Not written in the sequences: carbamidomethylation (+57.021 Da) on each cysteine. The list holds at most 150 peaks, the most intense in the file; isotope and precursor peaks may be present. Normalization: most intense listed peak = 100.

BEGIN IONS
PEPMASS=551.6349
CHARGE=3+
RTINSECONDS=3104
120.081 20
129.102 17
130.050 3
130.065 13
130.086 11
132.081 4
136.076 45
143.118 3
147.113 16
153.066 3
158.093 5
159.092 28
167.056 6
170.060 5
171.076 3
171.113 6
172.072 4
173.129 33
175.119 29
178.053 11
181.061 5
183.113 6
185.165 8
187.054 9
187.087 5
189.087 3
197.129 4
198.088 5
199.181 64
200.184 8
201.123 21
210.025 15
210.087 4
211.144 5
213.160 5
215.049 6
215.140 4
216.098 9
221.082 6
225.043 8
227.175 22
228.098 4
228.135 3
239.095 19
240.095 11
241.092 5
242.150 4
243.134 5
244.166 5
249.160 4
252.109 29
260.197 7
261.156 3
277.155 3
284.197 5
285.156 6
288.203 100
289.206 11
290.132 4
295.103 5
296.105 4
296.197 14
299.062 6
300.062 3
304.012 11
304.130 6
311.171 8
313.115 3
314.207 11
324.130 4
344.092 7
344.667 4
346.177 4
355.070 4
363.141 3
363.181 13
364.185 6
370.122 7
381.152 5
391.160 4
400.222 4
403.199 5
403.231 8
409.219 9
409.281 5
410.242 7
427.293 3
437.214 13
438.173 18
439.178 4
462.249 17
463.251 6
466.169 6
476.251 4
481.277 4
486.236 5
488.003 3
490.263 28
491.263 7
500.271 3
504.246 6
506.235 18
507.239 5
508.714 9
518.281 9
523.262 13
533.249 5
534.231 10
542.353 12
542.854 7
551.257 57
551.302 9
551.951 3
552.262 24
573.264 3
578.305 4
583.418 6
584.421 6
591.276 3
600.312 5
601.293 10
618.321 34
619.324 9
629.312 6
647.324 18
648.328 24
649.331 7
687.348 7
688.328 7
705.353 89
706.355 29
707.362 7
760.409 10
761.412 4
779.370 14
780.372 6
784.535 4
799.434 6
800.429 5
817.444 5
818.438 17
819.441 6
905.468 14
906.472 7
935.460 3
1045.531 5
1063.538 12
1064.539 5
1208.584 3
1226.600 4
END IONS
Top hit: LLSLYGTSLSQSDIR, 99%
Molecular formula: C72H121N19O25; Bonds covered: 12 of 14; Species: Homo sapiens; Measured neutral mass: 1651.883 Da; Residues the ladder does not order: G6-T7
Marked peaks: 136.08 immonium Y, 158.09 y(1)-NH3, 171.08 internal-TS-H2O, 173.13 internal-LS-CO, 175.12 y(1), 183.11 internal-LS-H2O, 189.09 internal-TS, 198.09 internal-SQ-H2O, 199.18 a(2), 200.18 a(2) 13C, 201.12 internal-LS, 216.10 internal-SQ, 227.18 b(2), 249.16 internal-LY-CO, 277.16 internal-LY, 288.20 y(2), 289.21 y(2) 13C, 296.20 b(3)-H2O, 314.21 b(3), 344.67 y(6)-NH3^2+, 346.18 internal-SLY-H2O, 364.19 internal-SLY, 403.23 y(3), 409.28 b(4)-H2O, 427.29 b(4), 490.26 y(4), 491.26 y(4) 13C, 523.26 y(10)-H2O^2+, 600.31 y(5)-H2O, 601.29 y(5)-NH3, 618.32 y(5), 619.32 y(5) 13C, 687.35 y(6)-H2O, 688.33 y(6)-NH3, 705.35 y(6), 706.36 y(6) 13C, 707.36 y(6) 13C2, 817.44 b(8)-H2O, 818.44 y(7), 819.44 y(7) 13C, 905.47 y(8), 906.47 y(8) 13C, 1045.53 y(10)-H2O, 1063.54 y(10), 1064.54 y(10) 13C, 1208.58 y(11)-H2O, 1226.60 y(11)

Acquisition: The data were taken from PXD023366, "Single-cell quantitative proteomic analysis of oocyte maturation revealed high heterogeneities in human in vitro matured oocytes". Sample organism: Homo sapiens. Single oocytes lysed in RapiGest, reduced with DTT, alkylated with iodoacetamide, digested with trypsin, desalted on StageTips; label-free LC-MS/MS on a Q Exactive HF. Recorded for this sample: material: oocyte (single cell); time: metaphase II; treatment: in vitro maturation. Protease: trypsin. Tandem mass spectra were obtained on Q Exactive HF by means of HCD fragmentation.